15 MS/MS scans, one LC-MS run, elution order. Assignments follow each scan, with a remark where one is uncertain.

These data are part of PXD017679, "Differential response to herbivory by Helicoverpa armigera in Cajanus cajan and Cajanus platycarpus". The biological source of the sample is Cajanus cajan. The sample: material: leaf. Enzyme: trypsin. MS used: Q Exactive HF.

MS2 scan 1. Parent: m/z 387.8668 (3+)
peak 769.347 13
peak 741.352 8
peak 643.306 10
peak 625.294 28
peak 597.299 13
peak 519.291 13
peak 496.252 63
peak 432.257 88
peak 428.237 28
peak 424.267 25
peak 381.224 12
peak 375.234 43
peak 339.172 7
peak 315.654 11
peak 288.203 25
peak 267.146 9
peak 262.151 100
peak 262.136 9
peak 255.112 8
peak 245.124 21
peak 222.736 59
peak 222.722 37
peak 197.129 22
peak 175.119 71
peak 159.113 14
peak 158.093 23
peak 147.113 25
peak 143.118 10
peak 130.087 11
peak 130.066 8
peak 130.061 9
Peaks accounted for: 158.093 [y1-NH3], 175.119 [y1], 245.124 [y2-NH3], 262.151 [y2], 375.234 [y3], 381.224 [b3-H2O], 432.257 [y4], 496.252 [b4-H2O], 519.291 [y5], 625.294 [b5-H2O], 643.306 [b5], 769.347 [b7-H2O]
Best hit: ELRDESGISR 0.98
Precursor mass error: +0.0 ppm
Matched intensity: 59%
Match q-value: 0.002

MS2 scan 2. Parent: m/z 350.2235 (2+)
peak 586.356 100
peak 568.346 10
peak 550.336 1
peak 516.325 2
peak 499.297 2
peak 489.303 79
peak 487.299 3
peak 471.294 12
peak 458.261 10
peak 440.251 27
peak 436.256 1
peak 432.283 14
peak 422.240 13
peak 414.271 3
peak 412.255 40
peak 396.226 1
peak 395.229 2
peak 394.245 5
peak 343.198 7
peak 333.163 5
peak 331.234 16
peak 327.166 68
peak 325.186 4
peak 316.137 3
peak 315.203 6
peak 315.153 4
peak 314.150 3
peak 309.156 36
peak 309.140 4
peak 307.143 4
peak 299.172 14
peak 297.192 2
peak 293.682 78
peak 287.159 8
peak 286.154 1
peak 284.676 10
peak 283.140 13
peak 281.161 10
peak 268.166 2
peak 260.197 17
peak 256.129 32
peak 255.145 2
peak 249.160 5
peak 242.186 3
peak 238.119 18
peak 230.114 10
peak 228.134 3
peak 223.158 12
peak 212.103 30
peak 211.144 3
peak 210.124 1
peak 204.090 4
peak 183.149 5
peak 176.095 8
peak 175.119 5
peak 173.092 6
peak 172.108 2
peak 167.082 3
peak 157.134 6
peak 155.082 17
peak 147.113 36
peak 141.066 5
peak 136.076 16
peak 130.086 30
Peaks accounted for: 130.086 [y1-NH3], 147.113 [y1], 155.082 [internal PG], 173.092 [internal TA], 183.149 [a2], 211.144 [b2], 212.103 [internal GTA-H2O], 230.114 [internal GTA], 238.119 [internal PGT-H2O], 242.186 [y2-H2O], 256.129 [internal PGT], 260.197 [y2], 268.166 [b3], 284.676 [y6-H2O++], 293.682 [y6++], 327.166 [internal PGTA], 331.234 [y3], 343.198 [internal GTAL], 412.255 [a5], 414.271 [y4-H2O], 422.240 [b5-H2O], 432.283 [y4], 440.251 [b5], 471.294 [y5-H2O], 489.303 [y5], 568.346 [y6-H2O], 586.356 [y6]
Best hit: IPGTALK 0.95
Precursor mass error: -0.3 ppm
Matched intensity: 76%
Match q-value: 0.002

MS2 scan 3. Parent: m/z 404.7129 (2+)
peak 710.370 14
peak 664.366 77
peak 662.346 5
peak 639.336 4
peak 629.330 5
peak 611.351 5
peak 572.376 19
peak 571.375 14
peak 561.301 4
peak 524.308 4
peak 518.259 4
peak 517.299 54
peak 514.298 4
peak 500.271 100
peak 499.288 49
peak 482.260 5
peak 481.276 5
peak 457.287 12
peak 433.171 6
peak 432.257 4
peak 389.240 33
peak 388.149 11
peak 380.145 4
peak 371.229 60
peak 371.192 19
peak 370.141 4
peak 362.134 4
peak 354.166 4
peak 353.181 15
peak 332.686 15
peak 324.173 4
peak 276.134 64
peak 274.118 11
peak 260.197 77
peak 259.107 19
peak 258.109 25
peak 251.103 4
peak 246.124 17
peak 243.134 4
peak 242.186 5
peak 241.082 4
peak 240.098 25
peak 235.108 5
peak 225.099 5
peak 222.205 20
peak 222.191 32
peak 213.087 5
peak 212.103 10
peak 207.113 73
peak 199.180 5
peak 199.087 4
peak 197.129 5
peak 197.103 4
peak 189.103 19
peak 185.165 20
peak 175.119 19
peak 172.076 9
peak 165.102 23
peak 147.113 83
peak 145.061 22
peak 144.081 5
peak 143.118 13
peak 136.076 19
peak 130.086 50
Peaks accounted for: 130.086 [y1-NH3], 145.061 [b2], 147.113 [y1], 207.113 [internal SF-CO], 235.108 [internal SF], 240.098 [internal QE-H2O], 242.186 [y2-H2O], 243.134 [internal EL], 258.109 [internal QE], 260.197 [y2], 274.118 [b3-H2O], 276.134 [internal FQ], 324.173 [y5-NH3++], 332.686 [y5++], 353.181 [internal QEL-H2O], 371.192 [internal QEL], 371.229 [y3-H2O], 389.240 [y3], 499.288 [y4-H2O], 500.271 [y4-NH3], 517.299 [y4], 518.259 [internal FQEL], 664.366 [y5]
Best hit: GSFQELK 0.90
Precursor mass error: -1.8 ppm
Matched intensity: 69%
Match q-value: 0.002

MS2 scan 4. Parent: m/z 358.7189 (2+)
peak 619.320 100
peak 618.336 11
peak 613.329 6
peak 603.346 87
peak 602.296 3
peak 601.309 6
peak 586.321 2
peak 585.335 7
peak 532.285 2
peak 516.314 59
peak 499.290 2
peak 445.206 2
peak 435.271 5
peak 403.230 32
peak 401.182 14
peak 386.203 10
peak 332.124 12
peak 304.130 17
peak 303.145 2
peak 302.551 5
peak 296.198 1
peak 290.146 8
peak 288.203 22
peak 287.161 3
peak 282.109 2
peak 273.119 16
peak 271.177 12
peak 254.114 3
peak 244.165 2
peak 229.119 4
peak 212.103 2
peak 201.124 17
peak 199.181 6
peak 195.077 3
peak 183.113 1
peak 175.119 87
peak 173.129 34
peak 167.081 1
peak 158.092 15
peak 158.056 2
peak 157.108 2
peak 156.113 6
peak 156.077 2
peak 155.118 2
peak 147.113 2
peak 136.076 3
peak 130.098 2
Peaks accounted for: none
Best hit: no confident match

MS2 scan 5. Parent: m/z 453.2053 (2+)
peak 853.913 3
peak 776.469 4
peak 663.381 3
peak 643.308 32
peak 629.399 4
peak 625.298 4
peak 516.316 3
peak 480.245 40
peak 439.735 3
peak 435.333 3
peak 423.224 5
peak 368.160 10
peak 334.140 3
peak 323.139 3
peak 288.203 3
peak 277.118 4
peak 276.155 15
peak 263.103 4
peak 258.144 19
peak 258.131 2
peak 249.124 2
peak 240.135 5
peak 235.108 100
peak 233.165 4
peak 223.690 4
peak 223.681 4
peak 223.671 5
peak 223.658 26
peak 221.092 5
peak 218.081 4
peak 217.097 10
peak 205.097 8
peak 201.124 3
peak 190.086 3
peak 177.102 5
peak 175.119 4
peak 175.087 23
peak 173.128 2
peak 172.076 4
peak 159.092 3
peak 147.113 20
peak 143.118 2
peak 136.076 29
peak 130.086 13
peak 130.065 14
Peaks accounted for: 130.086 [y1-NH3], 136.076 [imm. Y], 147.113 [y1], 177.102 [internal GF-CO], 205.097 [internal GF], 221.092 [internal YG], 235.108 [a2], 249.124 [internal FE-CO], 258.144 [y2-H2O], 263.103 [b2], 276.155 [y2], 277.118 [internal FE], 334.140 [internal GFE], 368.160 [internal FYG], 423.224 [y3], 480.245 [y4], 625.298 [y5-H2O], 643.308 [y5]
Best hit: DFYGFEK 0.90
Precursor mass error: -0.7 ppm
Matched intensity: 68%
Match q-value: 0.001

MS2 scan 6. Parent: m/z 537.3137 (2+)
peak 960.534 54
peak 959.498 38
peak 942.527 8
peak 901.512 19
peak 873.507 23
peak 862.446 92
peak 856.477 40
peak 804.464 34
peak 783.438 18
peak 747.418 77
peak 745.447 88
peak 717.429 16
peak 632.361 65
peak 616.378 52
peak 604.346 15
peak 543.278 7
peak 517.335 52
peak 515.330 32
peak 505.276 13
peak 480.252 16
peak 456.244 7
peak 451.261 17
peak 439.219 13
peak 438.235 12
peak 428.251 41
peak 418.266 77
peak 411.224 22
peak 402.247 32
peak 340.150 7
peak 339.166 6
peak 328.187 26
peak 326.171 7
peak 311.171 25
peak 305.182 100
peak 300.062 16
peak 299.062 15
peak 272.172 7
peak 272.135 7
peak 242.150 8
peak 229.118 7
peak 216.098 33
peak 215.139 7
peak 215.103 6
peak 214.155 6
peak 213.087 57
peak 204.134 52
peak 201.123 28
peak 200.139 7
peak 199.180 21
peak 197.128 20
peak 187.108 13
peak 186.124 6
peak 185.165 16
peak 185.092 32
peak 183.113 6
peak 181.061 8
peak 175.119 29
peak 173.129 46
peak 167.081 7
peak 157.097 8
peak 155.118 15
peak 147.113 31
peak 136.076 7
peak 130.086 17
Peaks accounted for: 130.086 [y1-NH3], 147.113 [y1], 173.129 [a2], 183.113 [b2-H2O], 201.123 [b2], 311.171 [b3-H2O], 428.251 [y7-H2O++], 517.335 [y4], 632.361 [y5], 745.447 [y6], 856.477 [y7-NH3], 873.507 [y7], 942.527 [y8-H2O], 960.534 [y8]
Best hit: LSQLDEKLK 0.98
Precursor mass error: +0.0 ppm
Matched intensity: 31%
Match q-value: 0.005

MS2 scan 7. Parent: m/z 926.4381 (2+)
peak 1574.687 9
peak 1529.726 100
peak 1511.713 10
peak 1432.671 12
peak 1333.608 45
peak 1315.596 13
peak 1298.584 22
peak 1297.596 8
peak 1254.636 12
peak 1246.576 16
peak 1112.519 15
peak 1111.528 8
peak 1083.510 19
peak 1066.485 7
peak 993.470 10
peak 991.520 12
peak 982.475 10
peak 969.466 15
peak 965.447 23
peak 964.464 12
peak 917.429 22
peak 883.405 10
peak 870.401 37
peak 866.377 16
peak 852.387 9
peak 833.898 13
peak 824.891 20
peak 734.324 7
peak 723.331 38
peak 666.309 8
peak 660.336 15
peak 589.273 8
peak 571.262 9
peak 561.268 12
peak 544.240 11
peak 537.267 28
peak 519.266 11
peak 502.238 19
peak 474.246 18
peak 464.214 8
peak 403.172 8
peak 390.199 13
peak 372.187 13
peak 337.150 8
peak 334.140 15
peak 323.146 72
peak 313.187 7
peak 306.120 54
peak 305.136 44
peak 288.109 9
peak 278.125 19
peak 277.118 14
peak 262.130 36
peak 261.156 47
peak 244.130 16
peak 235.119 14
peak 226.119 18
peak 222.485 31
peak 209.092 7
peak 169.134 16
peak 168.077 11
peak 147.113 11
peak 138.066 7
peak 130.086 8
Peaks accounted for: none
Best hit: none found

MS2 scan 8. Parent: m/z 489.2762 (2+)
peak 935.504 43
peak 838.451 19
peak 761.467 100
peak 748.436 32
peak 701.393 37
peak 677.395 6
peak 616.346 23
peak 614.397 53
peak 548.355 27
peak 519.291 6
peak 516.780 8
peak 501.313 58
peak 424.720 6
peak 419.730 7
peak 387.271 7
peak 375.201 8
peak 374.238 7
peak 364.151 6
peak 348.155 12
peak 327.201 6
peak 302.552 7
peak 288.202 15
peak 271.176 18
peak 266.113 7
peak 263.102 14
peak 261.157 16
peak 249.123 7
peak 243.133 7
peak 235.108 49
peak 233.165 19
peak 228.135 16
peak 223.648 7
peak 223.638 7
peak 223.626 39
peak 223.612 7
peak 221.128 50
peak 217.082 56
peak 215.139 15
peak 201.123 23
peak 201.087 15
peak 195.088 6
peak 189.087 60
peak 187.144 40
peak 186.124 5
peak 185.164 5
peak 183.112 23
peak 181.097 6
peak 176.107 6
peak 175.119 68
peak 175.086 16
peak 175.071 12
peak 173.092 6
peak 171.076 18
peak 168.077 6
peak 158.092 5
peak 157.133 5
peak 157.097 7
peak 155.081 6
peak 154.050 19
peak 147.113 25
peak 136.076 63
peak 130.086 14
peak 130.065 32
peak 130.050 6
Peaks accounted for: 158.092 [y1-NH3], 175.119 [y1], 189.087 [a2], 217.082 [b2], 271.176 [y2-NH3], 288.202 [y2], 327.201 [internal LNV], 364.151 [b3], 375.201 [internal FLN], 387.271 [y3], 501.313 [y4], 614.397 [y5], 761.467 [y6]
Best hit: SEFLNVLR 0.95
Precursor mass error: +3.7 ppm
Matched intensity: 35%
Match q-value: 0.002

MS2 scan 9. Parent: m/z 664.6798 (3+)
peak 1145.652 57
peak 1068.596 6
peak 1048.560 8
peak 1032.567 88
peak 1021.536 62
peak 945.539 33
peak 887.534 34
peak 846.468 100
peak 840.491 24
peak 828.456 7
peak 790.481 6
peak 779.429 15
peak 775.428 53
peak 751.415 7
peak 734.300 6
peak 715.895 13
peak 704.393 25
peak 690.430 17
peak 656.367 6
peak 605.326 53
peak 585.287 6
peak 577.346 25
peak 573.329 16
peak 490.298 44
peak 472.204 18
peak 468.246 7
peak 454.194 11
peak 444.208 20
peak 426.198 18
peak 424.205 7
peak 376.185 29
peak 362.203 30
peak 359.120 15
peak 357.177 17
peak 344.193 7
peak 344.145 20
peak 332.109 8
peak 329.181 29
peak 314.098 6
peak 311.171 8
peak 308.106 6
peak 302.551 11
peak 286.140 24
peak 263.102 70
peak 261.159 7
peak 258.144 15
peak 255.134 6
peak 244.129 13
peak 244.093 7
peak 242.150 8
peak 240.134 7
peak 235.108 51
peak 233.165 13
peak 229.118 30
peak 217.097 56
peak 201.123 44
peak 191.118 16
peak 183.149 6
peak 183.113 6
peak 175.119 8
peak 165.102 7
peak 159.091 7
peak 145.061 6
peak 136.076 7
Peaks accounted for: none
Best hit: none found

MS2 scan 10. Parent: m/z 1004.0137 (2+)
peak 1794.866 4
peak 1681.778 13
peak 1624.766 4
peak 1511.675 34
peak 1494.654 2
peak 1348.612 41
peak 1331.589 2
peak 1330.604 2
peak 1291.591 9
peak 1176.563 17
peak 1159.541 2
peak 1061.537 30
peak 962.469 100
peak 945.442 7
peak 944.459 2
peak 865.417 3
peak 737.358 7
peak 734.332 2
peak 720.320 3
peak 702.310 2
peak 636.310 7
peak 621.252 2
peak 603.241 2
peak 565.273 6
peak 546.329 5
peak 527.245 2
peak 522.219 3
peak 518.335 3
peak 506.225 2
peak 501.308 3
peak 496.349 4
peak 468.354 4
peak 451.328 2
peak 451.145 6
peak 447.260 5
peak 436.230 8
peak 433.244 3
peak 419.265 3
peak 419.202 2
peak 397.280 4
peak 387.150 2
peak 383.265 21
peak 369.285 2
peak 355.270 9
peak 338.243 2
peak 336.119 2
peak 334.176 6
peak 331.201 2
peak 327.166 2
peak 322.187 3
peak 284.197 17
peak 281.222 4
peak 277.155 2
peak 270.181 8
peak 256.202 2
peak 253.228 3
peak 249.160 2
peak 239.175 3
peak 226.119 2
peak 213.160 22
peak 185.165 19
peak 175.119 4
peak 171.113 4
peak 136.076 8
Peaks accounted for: none
Best hit: no reliable match

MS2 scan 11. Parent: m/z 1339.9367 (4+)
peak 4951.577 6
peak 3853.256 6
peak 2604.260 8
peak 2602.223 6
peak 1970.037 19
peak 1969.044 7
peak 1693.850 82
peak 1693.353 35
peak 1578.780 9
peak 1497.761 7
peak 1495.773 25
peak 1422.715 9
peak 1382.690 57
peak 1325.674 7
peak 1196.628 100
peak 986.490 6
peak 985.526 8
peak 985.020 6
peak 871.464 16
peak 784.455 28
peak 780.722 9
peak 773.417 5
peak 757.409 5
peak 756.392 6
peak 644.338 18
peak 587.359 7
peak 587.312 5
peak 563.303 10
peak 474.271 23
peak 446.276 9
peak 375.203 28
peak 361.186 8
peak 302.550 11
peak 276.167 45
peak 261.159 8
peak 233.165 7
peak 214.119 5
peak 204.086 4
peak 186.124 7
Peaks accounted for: none
Best hit: unassigned

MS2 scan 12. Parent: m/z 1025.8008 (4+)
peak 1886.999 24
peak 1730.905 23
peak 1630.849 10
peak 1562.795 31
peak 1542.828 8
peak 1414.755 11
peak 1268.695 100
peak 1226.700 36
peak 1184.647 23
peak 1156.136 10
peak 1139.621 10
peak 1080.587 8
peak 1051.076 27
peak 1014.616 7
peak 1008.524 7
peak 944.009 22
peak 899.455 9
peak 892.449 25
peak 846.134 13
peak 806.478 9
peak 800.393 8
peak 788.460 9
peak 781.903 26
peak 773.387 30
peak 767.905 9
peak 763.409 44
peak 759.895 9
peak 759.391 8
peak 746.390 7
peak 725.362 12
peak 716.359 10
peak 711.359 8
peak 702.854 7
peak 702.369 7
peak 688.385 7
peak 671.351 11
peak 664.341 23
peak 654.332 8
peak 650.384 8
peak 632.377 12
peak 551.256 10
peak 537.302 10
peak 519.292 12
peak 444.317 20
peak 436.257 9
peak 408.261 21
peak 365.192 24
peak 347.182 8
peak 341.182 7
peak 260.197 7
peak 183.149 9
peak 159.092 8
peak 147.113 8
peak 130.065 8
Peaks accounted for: none
Best hit: not identified

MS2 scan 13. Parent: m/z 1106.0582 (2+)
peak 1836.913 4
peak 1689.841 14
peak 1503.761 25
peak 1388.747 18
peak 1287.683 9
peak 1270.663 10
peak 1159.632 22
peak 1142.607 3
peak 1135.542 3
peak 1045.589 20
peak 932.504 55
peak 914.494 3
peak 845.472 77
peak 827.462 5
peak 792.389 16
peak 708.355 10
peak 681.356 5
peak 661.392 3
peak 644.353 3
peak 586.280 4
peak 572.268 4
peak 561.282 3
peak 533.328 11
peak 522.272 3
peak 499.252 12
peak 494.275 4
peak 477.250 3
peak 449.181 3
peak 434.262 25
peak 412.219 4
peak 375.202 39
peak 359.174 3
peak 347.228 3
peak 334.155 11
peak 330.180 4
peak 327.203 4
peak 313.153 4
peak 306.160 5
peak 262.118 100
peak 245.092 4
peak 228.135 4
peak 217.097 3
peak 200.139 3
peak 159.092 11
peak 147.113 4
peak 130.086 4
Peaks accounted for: none
Best hit: not identified

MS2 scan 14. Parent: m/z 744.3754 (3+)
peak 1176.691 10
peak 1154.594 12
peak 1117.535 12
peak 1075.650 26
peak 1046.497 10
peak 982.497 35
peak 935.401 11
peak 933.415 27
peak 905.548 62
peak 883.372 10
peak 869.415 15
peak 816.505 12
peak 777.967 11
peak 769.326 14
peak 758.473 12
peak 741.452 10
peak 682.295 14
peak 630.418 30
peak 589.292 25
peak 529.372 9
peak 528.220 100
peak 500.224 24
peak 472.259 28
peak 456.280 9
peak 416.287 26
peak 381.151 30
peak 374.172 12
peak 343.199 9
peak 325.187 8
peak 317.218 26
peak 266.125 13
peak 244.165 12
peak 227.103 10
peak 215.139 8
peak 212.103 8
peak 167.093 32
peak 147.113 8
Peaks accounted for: none
Best hit: unknown

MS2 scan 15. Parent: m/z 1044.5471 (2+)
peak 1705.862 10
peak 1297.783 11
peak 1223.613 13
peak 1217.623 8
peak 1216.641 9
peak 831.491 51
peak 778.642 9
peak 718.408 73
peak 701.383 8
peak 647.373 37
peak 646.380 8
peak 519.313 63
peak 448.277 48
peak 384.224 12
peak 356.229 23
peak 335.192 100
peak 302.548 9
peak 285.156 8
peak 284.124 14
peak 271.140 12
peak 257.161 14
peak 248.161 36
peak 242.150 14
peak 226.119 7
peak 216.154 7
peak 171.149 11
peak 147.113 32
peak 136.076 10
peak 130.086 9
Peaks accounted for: none
Best hit: unassigned